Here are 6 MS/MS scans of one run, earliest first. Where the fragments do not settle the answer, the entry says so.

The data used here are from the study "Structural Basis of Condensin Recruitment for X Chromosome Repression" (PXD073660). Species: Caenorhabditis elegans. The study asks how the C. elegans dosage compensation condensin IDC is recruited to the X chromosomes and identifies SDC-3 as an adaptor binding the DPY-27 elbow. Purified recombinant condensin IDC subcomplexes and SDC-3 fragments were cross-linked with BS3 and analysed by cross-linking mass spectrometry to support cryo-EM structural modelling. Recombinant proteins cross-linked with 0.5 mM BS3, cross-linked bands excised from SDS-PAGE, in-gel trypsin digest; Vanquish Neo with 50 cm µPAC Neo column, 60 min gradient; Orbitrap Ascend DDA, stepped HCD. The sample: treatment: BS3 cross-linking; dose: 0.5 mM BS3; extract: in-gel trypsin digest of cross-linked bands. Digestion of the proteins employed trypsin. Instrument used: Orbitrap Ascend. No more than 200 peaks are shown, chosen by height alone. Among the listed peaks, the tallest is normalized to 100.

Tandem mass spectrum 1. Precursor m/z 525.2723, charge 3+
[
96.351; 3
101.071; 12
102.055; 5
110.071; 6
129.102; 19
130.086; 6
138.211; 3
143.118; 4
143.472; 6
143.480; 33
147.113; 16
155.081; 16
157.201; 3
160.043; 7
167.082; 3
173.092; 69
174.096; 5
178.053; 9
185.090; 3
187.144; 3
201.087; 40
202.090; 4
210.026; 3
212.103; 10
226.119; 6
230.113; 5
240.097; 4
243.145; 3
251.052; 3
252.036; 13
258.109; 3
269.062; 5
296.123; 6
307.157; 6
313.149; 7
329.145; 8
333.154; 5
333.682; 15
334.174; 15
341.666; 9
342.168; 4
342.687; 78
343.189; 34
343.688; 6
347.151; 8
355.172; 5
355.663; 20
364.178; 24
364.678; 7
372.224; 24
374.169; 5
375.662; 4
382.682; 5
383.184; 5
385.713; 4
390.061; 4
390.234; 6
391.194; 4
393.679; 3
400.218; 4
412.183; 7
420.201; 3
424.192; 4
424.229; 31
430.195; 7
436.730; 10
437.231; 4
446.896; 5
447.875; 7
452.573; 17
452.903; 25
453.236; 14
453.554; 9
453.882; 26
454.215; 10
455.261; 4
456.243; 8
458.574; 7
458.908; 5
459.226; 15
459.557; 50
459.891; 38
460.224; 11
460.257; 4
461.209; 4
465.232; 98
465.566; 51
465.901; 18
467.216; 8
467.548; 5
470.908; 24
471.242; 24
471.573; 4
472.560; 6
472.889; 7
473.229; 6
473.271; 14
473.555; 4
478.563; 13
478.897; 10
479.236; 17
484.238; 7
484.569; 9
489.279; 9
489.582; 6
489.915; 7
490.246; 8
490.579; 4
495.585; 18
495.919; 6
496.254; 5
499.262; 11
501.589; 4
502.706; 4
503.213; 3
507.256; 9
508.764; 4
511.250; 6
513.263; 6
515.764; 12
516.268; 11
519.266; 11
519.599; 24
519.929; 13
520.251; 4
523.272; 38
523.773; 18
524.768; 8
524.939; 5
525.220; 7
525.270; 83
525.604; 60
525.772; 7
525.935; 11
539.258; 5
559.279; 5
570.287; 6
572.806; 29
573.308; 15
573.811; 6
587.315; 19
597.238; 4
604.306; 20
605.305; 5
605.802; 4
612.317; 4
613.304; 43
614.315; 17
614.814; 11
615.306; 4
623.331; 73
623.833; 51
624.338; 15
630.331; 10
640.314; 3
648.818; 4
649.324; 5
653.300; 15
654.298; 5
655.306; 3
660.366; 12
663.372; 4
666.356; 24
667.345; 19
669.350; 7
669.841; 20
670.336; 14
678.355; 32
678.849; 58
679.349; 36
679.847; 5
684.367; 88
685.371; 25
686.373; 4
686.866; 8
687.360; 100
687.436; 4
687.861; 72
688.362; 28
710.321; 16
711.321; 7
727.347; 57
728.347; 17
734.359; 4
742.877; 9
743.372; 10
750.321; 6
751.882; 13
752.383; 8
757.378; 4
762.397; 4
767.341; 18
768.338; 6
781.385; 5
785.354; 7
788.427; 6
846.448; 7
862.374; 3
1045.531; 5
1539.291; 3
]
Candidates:
- AEQTVAQNKN[+0.9840]RGEK, good, 85%
- anything else, speculative, 15%
Calculated monoisotopic mass: 1572.7856 Da | Error: +6.0 ppm | Organism: Caenorhabditis elegans
Annotated peaks:
101.071 → imm Q
102.055 → imm E
129.102 → y(1)-H2O
130.086 → y(1)-NH3
147.113 → y(1)
173.092 → a(2)
174.096 → a(2) 13C
201.087 → b(2)
202.090 → b(2) 13C
329.145 → b(3)
400.218 → int(QTVA)
412.183 → b(4)-H2O
430.195 → b(4)
458.574 → y(12)^3
458.908 → y(12)^3 13C
479.236 → y(8)-NH3^2
489.279 → y(4)
501.589 → y(13)^3
511.250 → b(5)-H2O
519.266 → precursor-H2O^3
519.599 → precursor-NH3^3
519.929 → precursor-NH3^3 13C
523.272 → y(9)^2
523.773 → y(9)^2 13C
525.270 → precursor^3
525.604 → precursor^3 13C
525.935 → precursor^3 13C2
572.806 → y(10)^2
573.308 → y(10)^2 13C
573.811 → y(10)^2 13C2
604.306 → y(5)
605.305 → y(5) 13C
623.331 → y(11)^2
623.833 → y(11)^2 13C
624.338 → y(11)^2 13C2
678.355 → y(12)-H2O^2
678.849 → y(12)-NH3^2
679.349 → y(12)-NH3^2 13C
679.847 → y(12)-NH3^2 13C2
687.360 → y(12)^2
687.861 → y(12)^2 13C
688.362 → y(12)^2 13C2
742.877 → y(13)-H2O^2
743.372 → y(13)-NH3^2
751.882 → y(13)^2
752.383 → y(13)^2 13C
846.448 → y(7)
1045.531 → y(9)

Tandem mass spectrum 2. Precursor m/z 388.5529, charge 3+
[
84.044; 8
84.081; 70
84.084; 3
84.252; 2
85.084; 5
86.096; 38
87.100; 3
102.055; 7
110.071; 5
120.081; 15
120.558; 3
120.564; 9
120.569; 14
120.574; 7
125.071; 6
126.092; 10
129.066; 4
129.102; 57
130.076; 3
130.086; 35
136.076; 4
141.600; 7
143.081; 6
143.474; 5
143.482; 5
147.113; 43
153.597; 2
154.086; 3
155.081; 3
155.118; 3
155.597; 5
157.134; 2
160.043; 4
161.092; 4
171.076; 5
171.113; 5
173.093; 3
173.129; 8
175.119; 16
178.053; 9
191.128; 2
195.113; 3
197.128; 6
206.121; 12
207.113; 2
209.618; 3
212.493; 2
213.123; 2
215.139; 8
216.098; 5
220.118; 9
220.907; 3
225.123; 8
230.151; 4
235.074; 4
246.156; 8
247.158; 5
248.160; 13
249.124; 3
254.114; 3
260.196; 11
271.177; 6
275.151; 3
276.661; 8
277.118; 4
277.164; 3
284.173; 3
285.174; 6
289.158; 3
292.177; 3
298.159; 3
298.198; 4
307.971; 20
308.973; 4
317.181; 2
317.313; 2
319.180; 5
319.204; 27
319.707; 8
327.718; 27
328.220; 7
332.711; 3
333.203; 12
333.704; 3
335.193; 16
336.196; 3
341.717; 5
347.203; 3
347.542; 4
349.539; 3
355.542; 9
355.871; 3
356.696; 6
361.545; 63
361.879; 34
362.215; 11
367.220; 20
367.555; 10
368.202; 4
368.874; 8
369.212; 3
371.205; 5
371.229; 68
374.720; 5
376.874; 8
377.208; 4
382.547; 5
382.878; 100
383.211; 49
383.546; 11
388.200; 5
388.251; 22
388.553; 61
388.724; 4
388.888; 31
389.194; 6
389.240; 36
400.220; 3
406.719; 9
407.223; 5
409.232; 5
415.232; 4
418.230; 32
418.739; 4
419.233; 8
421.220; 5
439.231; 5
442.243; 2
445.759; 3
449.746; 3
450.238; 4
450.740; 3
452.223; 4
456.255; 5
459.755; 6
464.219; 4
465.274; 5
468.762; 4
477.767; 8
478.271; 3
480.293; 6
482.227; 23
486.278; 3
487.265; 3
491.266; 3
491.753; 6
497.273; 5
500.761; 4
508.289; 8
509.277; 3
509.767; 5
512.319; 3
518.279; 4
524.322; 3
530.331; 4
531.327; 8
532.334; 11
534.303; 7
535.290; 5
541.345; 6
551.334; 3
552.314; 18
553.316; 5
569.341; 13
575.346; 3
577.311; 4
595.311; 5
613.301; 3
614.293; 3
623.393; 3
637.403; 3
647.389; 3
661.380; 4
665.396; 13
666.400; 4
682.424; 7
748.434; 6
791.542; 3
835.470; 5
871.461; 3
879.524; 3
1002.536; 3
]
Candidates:
- [+42.0106]-KRELIM[+15.9949]STK, good, 85%
- anything else, speculative, 15%
Calculated monoisotopic mass: 1162.6380 Da | Error: -1.0 ppm | Organism: Caenorhabditis elegans
Annotated peaks:
84.044 → imm E-H2O
84.081 → imm K-NH3
85.084 → imm K-NH3 13C
86.096 → imm L/I
87.100 → imm L/I 13C
102.055 → imm E
129.102 → y(1)-H2O
130.086 → y(1)-NH3
147.113 → y(1)
155.597 → b(2)-NH3^2
171.113 → b(1)
220.118 → b(3)-NH3^2
230.151 → y(2)-H2O
248.160 → y(2)
276.661 → b(4)-NH3^2
277.164 → b(4)-NH3^2 13C
285.174 → b(4)^2
298.159 → y(5)^2
317.181 → y(3)-H2O
332.711 → b(5)-H2O^2
333.203 → b(5)-NH3^2
333.704 → b(5)-NH3^2 13C
335.193 → y(3)
336.196 → y(3) 13C
341.717 → b(5)^2
367.220 → precursor-CH4SO^3
367.555 → precursor-CH4SO^3 13C
382.547 → precursor-H2O^3
382.878 → precursor-NH3^3
383.211 → precursor-NH3^3 13C
383.546 → precursor-NH3^3 13C2
388.553 → precursor^3
388.888 → precursor^3 13C
406.719 → b(6)-NH3^2
407.223 → b(6)-NH3^2 13C
415.232 → b(6)^2
418.230 → y(4)-CH4SO
419.233 → y(4)-CH4SO 13C
439.231 → b(3)-NH3
449.746 → b(7)-H2O^2
450.238 → b(7)-NH3^2
450.740 → b(7)-NH3^2 13C
456.255 → b(3)
464.219 → y(4)-H2O
465.274 → y(8)-CH4SO^2
482.227 → y(4)
497.273 → y(8)^2
500.761 → b(8)-NH3^2
509.277 → b(8)^2
512.319 → int(RELI)
541.345 → a(4)
551.334 → b(4)-H2O
552.314 → b(4)-NH3
553.316 → b(4)-NH3 13C
569.341 → b(4)
595.311 → y(5)
665.396 → b(5)-NH3
666.400 → b(5)-NH3 13C
682.424 → b(5)

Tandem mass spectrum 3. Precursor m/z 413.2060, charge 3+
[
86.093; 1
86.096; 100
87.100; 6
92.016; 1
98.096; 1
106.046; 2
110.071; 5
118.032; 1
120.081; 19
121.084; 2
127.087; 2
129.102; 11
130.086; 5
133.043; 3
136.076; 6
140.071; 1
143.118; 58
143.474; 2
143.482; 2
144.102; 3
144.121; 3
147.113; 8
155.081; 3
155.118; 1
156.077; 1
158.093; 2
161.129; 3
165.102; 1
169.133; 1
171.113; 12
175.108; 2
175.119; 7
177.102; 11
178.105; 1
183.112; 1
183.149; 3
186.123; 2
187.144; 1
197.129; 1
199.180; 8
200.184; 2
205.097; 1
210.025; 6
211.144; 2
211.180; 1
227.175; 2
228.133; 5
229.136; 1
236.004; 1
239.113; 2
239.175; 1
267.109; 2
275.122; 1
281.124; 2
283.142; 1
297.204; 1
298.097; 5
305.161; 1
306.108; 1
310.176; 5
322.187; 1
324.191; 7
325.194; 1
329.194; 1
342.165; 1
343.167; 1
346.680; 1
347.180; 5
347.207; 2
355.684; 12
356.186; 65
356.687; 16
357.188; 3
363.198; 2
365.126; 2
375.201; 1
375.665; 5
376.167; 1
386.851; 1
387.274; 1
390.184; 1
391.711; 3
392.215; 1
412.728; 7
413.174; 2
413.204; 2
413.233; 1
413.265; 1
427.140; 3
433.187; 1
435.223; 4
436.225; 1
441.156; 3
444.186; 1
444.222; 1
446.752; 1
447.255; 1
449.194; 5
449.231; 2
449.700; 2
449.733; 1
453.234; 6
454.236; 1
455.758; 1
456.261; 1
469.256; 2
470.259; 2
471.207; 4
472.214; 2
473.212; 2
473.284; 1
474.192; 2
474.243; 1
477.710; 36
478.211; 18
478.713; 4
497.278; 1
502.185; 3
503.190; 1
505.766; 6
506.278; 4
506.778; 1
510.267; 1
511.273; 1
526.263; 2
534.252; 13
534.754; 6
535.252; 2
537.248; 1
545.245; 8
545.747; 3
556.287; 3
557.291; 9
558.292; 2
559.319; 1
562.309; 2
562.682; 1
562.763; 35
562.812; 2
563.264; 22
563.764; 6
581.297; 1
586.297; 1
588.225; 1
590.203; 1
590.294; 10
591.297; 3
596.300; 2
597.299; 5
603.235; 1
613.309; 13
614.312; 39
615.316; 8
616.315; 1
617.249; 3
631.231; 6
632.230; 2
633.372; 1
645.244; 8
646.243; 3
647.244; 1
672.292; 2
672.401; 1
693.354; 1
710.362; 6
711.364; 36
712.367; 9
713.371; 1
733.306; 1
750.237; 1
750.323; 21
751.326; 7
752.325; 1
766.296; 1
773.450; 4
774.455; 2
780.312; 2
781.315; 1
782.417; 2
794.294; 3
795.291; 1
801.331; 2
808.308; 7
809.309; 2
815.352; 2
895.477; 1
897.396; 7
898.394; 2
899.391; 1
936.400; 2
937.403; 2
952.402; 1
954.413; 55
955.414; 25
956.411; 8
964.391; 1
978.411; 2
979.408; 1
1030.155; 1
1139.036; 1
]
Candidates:
- IGIGFC[+57.0215]HE[+14.0157]YK, good, 85%
- anything else, speculative, 15%
Calculated monoisotopic mass: 1236.5961 Da | Error: +0.0 ppm | Organism: Caenorhabditis elegans
Annotated peaks:
86.096 → imm L/I
87.100 → imm L/I 13C
110.071 → imm H
120.081 → imm F
121.084 → imm F 13C
129.102 → y(1)-H2O
130.086 → y(1)-NH3
133.043 → imm C(cam)
136.076 → imm Y
143.118 → a(2)
147.113 → y(1)
171.113 → b(2)
177.102 → int(GF-CO)
178.105 → int(GF-CO) 13C
205.097 → int(GF)
228.133 → int(GIG)
229.136 → int(GIG) 13C
281.124 → int(HE[+14.0157])
298.097 → int(C[+57.0215]H)
310.176 → y(2)
365.126 → int(GFC[+57.0215])
375.201 → int(GIGF)
375.665 → y(5)^2
376.167 → y(5)^2 13C
413.204 → precursor^3
435.223 → y(3)-H2O
436.225 → y(3)-H2O 13C
441.156 → int(C[+57.0215]HE[+14.0157])
444.186 → int(HE[+14.0157]Y)
453.234 → y(3)
454.236 → y(3) 13C
477.710 → y(7)^2
478.211 → int(IGFC[+57.0215])
502.185 → int(GFC[+57.0215]H)
503.190 → int(GFC[+57.0215]H) 13C
534.252 → y(8)^2
534.754 → y(8)^2 13C
535.252 → y(8)^2 13C2
537.248 → b(9)-H2O^2
562.763 → y(9)^2
563.264 → y(9)^2 13C
563.764 → y(9)^2 13C2
588.225 → int(FC[+57.0215]HE[+14.0157])
590.294 → y(4)
591.297 → y(4) 13C
750.323 → y(5)
751.326 → y(5) 13C
752.325 → y(5) 13C2
897.396 → y(6)
898.394 → y(6) 13C
899.391 → y(6) 13C2
936.400 → y(7)-H2O
937.403 → y(7)-H2O 13C
954.413 → y(7)
955.414 → y(7) 13C
956.411 → y(7) 13C2

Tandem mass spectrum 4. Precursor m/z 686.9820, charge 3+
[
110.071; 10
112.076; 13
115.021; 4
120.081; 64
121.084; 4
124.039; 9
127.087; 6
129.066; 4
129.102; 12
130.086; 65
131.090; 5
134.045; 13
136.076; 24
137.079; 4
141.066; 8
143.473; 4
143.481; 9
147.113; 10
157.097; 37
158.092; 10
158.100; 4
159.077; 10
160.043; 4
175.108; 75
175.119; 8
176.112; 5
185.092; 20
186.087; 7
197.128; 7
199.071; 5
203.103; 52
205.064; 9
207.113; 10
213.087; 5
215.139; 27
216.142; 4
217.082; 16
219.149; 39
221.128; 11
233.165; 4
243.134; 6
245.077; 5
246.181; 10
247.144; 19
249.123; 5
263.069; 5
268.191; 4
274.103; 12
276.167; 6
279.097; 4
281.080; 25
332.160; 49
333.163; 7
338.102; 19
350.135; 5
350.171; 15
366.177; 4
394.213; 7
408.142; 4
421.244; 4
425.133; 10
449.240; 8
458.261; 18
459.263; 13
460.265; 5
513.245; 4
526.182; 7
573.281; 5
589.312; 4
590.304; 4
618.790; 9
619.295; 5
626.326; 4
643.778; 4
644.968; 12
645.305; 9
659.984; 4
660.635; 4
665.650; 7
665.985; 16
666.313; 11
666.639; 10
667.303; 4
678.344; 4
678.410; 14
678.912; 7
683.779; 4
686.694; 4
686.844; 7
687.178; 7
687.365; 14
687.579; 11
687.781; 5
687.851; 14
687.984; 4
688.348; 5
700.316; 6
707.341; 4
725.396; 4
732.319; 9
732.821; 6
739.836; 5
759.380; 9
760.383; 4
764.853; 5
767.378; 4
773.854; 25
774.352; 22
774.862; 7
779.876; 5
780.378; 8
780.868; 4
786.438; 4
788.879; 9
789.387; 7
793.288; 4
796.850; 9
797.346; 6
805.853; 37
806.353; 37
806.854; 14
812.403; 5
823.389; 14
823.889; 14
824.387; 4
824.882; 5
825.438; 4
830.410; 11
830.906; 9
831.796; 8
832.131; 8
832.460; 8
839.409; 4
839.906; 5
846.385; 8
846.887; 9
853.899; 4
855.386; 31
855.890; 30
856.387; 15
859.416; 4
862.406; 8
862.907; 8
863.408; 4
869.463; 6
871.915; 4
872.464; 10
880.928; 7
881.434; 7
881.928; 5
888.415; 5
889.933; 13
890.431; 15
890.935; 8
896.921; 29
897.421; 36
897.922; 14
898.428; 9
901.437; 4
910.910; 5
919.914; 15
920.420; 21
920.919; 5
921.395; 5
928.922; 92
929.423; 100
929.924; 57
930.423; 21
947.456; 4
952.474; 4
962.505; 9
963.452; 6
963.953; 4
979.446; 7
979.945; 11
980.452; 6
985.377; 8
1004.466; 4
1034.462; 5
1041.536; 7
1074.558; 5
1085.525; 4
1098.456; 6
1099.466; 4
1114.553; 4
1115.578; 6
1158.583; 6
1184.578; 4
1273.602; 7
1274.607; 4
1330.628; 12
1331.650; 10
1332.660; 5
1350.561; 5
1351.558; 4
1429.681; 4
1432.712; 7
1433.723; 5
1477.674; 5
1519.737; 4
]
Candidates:
- TTFVFLDHLKDTDTSGM[+15.9949]D, firm, 99%
Calculated monoisotopic mass: 2057.9252 Da | Error: -0.5 ppm | Organism: Caenorhabditis elegans | Cleavage: one end was not made by the enzyme
Annotated peaks:
110.071 → imm H
120.081 → imm F
121.084 → imm F 13C
134.045 → y(1)
175.108 → a(2)
176.112 → a(2) 13C
185.092 → b(2)-H2O
203.103 → b(2)
205.064 → int(GM[+15.9949])
217.082 → y(2)-CH4SO
219.149 → int(FV-CO)
221.128 → int(TF-CO)
247.144 → int(FV)
249.123 → int(TF)
263.069 → y(2)-H2O
274.103 → y(3)-CH4SO
281.080 → y(2)
332.160 → b(3)-H2O
333.163 → b(3)-H2O 13C
338.102 → y(3)
350.171 → b(3)
366.177 → int(LDH)
394.213 → int(FVF)
421.244 → a(4)
425.133 → y(4)
449.240 → b(4)
458.261 → int(LKDT)
513.245 → int(FLDH)
526.182 → y(5)
665.650 → precursor-CH4SO^3
665.985 → precursor-CH4SO^3 13C
700.316 → y(13)-CH4SO^2
732.319 → y(13)^2
732.821 → y(13)^2 13C
767.378 → b(13)^2
773.854 → y(14)-CH4SO^2
774.352 → y(14)-CH4SO^2 13C
793.288 → y(8)-CH4SO
796.850 → y(14)-H2O^2
797.346 → y(14)-H2O^2 13C
805.853 → y(14)^2
806.353 → y(14)^2 13C
806.854 → y(14)^2 13C2
823.389 → y(15)-CH4SO^2
823.889 → y(15)-CH4SO^2 13C
824.387 → y(15)-CH4SO^2 13C2
824.882 → y(15)-CH4SO^2 13C3
846.385 → y(15)-H2O^2
846.887 → y(15)-H2O^2 13C
855.386 → y(15)^2
855.890 → y(15)^2 13C
856.387 → y(15)^2 13C2
880.928 → b(16)-H2O^2
881.434 → b(16)-H2O^2 13C
881.928 → b(16)-H2O^2 13C2
889.933 → b(16)^2
890.431 → b(16)^2 13C
890.935 → b(16)^2 13C2
896.921 → y(16)-CH4SO^2
897.421 → y(16)-CH4SO^2 13C
897.922 → y(16)-CH4SO^2 13C2
898.428 → y(16)-CH4SO^2 13C3
919.914 → y(16)-H2O^2
920.420 → y(16)-H2O^2 13C
920.919 → y(16)-H2O^2 13C2
928.922 → y(16)^2
929.423 → y(16)^2 13C
929.924 → y(16)^2 13C2
930.423 → y(16)^2 13C3
963.452 → b(17)^2
963.953 → b(17)^2 13C
979.446 → y(17)^2
979.945 → y(17)^2 13C
980.452 → y(17)^2 13C2
985.377 → y(9)
1034.462 → y(10)-CH4SO
1074.558 → b(9)
1098.456 → y(10)
1099.466 → y(10) 13C

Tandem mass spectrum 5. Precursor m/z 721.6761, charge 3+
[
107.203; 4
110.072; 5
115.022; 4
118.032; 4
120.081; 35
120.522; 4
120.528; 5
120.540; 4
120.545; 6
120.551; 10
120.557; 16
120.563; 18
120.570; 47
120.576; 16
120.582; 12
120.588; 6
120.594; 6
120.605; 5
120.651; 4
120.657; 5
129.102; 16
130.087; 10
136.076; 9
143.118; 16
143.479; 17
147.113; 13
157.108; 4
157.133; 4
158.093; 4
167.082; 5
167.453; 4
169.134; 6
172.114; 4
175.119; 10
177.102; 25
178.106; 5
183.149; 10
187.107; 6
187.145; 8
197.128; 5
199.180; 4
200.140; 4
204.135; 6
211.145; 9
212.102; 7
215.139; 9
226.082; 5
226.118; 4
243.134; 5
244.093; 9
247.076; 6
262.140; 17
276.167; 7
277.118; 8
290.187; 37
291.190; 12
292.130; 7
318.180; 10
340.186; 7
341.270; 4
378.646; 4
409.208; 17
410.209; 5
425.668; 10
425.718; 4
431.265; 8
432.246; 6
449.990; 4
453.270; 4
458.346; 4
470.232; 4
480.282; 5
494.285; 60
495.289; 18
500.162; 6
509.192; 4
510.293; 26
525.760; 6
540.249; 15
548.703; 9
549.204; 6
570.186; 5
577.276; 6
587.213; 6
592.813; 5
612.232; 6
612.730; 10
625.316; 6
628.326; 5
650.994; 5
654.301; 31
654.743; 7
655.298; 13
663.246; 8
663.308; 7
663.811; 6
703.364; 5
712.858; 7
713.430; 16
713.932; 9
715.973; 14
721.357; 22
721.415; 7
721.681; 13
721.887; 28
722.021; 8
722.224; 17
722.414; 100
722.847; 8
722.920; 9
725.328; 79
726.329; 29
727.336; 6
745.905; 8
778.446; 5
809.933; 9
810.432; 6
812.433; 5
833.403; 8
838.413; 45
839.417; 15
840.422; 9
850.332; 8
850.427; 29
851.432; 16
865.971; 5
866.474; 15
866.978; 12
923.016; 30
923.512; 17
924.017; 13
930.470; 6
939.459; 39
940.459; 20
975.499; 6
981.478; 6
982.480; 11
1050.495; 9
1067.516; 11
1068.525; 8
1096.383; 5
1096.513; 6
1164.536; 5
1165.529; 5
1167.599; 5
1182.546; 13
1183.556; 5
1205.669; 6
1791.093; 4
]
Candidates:
- LPIE[+57.0215]PNEMDQTLANMFDK, tentative, 45%
- LPIEPNE[+57.0215]MDQTLANMFDK, speculative, 20%
- [+57.0215]-LPIEPNEMDQTLANMFDK, speculative, 5%
- anything else, speculative, 30%
The fragments leave the site open.
Annotated peaks under the best match:
120.081 → imm F
129.102 → y(1)-H2O
130.087 → y(1)-NH3
147.113 → y(1)
183.149 → a(2)
211.145 → b(2)
262.140 → y(2)
409.208 → y(3)
410.209 → y(3) 13C
470.232 → y(8)^2
510.293 → b(4)
540.249 → y(4)
587.213 → int(PNEMD)
654.301 → y(5)
725.328 → y(6)
726.329 → y(6) 13C
727.336 → y(6) 13C2
833.403 → b(7)-NH3
838.413 → y(7)
839.417 → y(7) 13C
840.422 → y(7) 13C2
850.427 → b(7)
851.432 → b(7) 13C
939.459 → y(8)
940.459 → y(8) 13C
981.478 → b(8)
1050.495 → y(9)-NH3
1067.516 → y(9)
1068.525 → y(9) 13C
1096.513 → b(9)
1164.536 → y(10)-H2O
1165.529 → y(10)-H2O 13C
1182.546 → y(10)
1183.556 → y(10) 13C

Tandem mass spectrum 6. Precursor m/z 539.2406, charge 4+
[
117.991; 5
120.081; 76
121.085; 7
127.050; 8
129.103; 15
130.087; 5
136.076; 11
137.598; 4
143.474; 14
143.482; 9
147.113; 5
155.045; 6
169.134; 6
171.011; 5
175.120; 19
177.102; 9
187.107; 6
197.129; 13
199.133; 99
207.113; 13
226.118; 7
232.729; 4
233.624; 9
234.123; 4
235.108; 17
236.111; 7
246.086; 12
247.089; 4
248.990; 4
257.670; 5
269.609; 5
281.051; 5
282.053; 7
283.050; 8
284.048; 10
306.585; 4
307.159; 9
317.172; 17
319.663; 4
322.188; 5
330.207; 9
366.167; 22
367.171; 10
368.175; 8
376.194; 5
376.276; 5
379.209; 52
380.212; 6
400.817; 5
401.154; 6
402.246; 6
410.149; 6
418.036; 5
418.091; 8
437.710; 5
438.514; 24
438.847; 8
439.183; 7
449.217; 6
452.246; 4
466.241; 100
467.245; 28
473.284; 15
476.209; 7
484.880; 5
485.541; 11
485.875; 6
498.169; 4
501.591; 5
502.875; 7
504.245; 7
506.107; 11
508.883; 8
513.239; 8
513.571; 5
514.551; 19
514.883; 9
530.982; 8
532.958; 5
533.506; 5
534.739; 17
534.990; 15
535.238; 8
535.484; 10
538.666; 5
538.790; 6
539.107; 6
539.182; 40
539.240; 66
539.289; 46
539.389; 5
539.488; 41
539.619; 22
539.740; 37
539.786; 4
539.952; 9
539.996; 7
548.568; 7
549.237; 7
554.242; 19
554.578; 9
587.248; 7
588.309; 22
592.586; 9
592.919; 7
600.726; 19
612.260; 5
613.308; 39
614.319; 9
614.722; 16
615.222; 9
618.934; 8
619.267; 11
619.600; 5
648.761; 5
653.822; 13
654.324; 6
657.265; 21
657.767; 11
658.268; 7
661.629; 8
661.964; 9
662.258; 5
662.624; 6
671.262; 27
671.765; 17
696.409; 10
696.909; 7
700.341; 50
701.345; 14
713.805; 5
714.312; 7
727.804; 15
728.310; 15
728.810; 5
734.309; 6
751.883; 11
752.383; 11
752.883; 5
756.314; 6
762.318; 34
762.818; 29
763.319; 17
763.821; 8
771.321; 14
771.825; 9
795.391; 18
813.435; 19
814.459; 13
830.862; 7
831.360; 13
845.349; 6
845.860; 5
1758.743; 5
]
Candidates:
- GNKDSDC[+57.0215]LNWLLSFSGFR + a calcium ion in place of two protons (+37.947 Da) (site open), good, 90%
Organism: Caenorhabditis elegans
Annotated peaks:
120.081 → imm F
121.085 → imm F 13C
155.045 → b(2)-NH3
175.120 → y(1)
233.624 → y(4)^2
307.159 → y(5)^2
322.188 → y(2)
379.209 → y(3)
380.212 → y(3) 13C
449.217 → y(4)-NH3
466.241 → y(4)
467.245 → y(4) 13C
534.739 → precursor-H2O^4
534.990 → precursor-H2O^4 13C
535.238 → precursor-H2O^4 13C2
539.240 → precursor^4
539.488 → precursor^4 13C
539.740 → precursor^4 13C2
539.996 → precursor^4 13C3
613.308 → y(5)
614.722 → b(10)^2
615.222 → b(10)^2 13C
661.629 → y(16)^3
661.964 → y(16)^3 13C
662.258 → b(11)-H2O^2
671.262 → b(11)^2
671.765 → b(11)^2 13C
700.341 → y(6)
701.345 → y(6) 13C
727.804 → b(12)^2
728.310 → b(12)^2 13C
728.810 → b(12)^2 13C2
762.318 → b(13)-H2O^2
762.818 → b(13)-H2O^2 13C
763.319 → b(13)-H2O^2 13C2
763.821 → b(13)-H2O^2 13C3
771.321 → b(13)^2
771.825 → b(13)^2 13C